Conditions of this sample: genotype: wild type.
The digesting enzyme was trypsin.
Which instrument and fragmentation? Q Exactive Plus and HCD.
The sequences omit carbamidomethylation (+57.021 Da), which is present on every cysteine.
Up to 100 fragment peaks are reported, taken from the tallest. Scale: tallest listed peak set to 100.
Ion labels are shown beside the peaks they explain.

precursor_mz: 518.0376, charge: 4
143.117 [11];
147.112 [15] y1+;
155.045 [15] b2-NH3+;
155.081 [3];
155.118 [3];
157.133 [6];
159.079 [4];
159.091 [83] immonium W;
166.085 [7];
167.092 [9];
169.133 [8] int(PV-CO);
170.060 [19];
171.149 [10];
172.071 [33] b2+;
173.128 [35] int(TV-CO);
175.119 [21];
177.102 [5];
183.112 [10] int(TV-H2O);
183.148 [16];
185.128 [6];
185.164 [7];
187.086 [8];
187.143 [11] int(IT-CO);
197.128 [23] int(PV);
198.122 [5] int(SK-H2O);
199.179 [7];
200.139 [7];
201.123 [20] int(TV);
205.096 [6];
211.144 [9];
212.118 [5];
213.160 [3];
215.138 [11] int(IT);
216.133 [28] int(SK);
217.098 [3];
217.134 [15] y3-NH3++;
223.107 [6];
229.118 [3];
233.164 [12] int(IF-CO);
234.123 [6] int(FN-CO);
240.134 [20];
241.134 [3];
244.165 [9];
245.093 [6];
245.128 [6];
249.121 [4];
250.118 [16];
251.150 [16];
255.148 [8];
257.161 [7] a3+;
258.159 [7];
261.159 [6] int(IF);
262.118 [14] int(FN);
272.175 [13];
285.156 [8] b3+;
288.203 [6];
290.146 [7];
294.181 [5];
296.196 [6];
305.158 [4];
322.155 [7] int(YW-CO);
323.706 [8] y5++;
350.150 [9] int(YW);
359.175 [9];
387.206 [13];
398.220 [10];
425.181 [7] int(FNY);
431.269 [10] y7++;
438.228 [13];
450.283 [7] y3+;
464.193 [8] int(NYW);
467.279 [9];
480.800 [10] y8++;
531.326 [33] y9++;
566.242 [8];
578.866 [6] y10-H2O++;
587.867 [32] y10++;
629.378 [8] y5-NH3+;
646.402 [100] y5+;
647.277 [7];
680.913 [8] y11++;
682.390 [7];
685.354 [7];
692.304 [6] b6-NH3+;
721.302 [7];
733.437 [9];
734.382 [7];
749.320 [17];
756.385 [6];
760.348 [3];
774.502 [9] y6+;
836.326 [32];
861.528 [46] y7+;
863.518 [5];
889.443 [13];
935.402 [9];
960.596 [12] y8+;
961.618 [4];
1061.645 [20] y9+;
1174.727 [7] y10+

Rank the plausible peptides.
{"GNIFNYWITVSKPVFRK": "99%"}

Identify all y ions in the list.
y1, y3, y5, y6, y7, y8, y9, y10 and y11.

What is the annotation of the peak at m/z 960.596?
You are looking at y8+ at m/z 960.596, which corresponds to the last 8 residues (VSKPVFRK), charge 1+.

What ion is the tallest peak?
At m/z 646.402 the ion is y5+, which denotes the last 5 residues (PVFRK), charge 1+.